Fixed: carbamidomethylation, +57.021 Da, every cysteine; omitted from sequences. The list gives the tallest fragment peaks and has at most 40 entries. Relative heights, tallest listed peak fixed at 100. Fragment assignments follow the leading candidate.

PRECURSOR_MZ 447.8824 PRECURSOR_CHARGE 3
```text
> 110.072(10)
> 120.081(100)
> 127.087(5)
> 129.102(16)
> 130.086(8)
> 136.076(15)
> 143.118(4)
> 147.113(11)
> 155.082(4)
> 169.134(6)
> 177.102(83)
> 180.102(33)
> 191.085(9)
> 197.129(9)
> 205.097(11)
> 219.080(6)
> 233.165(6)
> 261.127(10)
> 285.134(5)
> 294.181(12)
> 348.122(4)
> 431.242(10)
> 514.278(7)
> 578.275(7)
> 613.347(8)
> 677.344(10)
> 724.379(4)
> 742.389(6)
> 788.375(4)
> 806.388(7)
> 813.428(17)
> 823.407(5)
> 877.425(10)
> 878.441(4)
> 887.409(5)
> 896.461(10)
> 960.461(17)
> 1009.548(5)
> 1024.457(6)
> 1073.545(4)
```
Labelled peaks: y1 +K 147.113, y2 +F 294.181, y3 +H 431.242, y4 +M(ox) 578.275, y5 +V 677.344, y6 +E 806.388, y7 +A 877.425, y8 +M(ox) 1024.457, b2 +GF 205.097, y1-H2O 129.102, y1-NH3 130.086, y4-CH4SO 514.278, y5-CH4SO 613.347, y6-CH4SO 742.389, y6-H2O 788.375, y7-CH4SO 813.428, y8-CH4SO 960.461, y9-CH4SO 1073.545, a2 177.102, M(ox)A-CO internal 191.085, M(ox)A internal 219.080, IM(ox) internal 261.127, HF internal 285.134, M(ox)AE internal 348.122, immonium H 110.072, immonium F 120.081
Candidate: GFIM(ox)AEVM(ox)HFK
Reliability: 0.99
Modified residues: oxidation on M4 and oxidation on M8
Elemental formula: C61H92N14O16S2
Calculated mass: 1340.6257 Da
Mass error: -0.3 ppm
Matched intensity: 78%
Neutral mass: 1340.625 Da
Order taken from the database: G1-F2

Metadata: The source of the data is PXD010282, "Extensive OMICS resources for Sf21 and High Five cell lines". Species in the dataset: Spodoptera frugiperda and Trichoplusia ni. Sample details: strain: Sf21; material: cells; extract: tryptic peptides, high pH reversed-phase prefractionated; method: MaxQuant Andromeda peak list, HCD FTMS. The peptides result from digestion with trypsin. These are deconvoluted peaks, so an ion of higher charge, the precursor included, can appear at its 1+ m/z.